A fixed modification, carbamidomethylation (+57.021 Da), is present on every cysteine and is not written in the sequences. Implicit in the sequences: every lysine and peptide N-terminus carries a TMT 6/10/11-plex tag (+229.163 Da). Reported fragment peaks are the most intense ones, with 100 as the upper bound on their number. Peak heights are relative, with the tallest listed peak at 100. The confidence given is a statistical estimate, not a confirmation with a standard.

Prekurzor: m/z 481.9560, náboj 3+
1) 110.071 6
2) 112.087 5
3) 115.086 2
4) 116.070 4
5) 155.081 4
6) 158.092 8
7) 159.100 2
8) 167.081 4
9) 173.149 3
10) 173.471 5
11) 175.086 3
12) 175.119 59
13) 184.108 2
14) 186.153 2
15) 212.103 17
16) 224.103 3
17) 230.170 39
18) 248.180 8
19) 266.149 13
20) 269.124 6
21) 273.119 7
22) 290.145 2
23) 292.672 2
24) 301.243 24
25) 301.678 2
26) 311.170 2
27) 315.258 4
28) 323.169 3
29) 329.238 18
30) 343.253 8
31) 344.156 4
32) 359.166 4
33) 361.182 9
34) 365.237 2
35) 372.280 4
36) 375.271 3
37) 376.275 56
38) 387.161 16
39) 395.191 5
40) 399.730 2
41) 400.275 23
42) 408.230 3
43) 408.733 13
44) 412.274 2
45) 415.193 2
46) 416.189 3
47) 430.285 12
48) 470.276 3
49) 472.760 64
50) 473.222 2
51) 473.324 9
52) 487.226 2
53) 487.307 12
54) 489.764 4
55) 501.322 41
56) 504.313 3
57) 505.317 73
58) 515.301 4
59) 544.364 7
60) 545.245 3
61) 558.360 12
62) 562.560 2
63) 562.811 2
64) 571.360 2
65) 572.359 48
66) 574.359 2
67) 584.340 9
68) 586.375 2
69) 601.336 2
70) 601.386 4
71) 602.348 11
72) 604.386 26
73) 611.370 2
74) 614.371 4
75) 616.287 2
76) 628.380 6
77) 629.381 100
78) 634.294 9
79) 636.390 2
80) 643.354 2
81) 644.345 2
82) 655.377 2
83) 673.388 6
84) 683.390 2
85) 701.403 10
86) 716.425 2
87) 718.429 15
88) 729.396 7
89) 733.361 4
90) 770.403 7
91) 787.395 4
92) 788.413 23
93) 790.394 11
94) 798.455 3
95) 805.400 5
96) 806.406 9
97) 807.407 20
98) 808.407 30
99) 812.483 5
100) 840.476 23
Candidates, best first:
* LSAAGPNVEK (confidence 0.99)
Mods: only the fixed ones
Chemical formula: C58[13C]8H112N14[15N]2O19
Theoretical neutral mass: 1442.8499 Da
Precursor mass error: -2.6 ppm
Share of listed intensity explained: 49%
Bond coverage: 9 of 9
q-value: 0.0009
Protein match: Ubiquitin carboxyl-terminal hydrolase-like protein (CTHT_0026420, G0S6J3)
Species: Chaetomium thermophilum
Neutral mass: 1442.846 Da
Annotated peaks: 155.081 [internal-GP], 184.108 [internal-PN-CO], 212.103 [internal-PN], 230.170 [whole tag], 269.124 [internal-GPN], 311.170 [internal-PNV], 315.258 [a1], 343.253 [b1], 376.275 [y1], 399.730 [y5-NH3(2+)], 412.274 [b2-H2O], 430.285 [b2], 473.324 [a3], 487.307 [y2-H2O], 501.322 [b3], 505.317 [y2], 544.364 [a4], 572.359 [b4], 586.375 [y3-H2O], 601.386 [a5], 604.386 [y3], 611.370 [b5-H2O], 629.381 [b5], 701.403 [y4-NH3], 718.429 [y4], 798.455 [y5-NH3], 812.483 [a7], 840.476 [b7]

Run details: Source species: Thermochaetoides thermophila. Recorded for this sample: strain: CGMCC 3.17990; material: mycelium; medium: CCM medium; time: 3 days growth; temperature: 30, 50 and 55 °C mixed in one TMT set; fraction: 6. The protease here was trypsin. Measured on Q Exactive Plus (HCD).